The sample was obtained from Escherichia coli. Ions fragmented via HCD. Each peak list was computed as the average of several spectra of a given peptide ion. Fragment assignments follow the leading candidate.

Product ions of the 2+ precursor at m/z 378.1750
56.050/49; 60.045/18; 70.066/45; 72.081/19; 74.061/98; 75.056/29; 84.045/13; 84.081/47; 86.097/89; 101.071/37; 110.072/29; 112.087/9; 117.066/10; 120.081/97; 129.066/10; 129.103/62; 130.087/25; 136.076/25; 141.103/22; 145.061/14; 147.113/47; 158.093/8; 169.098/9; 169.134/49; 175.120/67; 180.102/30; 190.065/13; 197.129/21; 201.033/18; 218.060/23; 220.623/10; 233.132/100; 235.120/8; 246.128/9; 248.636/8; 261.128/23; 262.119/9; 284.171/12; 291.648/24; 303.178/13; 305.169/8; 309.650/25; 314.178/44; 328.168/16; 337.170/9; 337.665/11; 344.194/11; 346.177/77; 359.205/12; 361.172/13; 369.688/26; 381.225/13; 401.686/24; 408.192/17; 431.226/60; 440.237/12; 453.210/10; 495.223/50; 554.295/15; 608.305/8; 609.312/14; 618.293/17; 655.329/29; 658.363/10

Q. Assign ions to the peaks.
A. 147.113 (y1), 408.192 (y4), 495.223 (y5), 608.305 (y6), 261.128 (b2), 129.103 (y1-H2O), 130.087 (y1-NH3), 344.194 (y4-CH4SO), 431.226 (y5-CH4SO), 197.129 (b2-CH4SO), 233.132 (a2), 346.177 (precursor-CH4SO++), 60.045 (S immonium), 84.081 (K-NH3 immonium), 86.097 (L/I immonium)

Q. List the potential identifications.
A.
1. M(ox)LSGGM(ox)K, secure, 99%

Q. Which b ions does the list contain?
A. b2.

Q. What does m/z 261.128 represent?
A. At m/z 261.128: b2, corresponding to the first 2 residues (ML), charge 1+.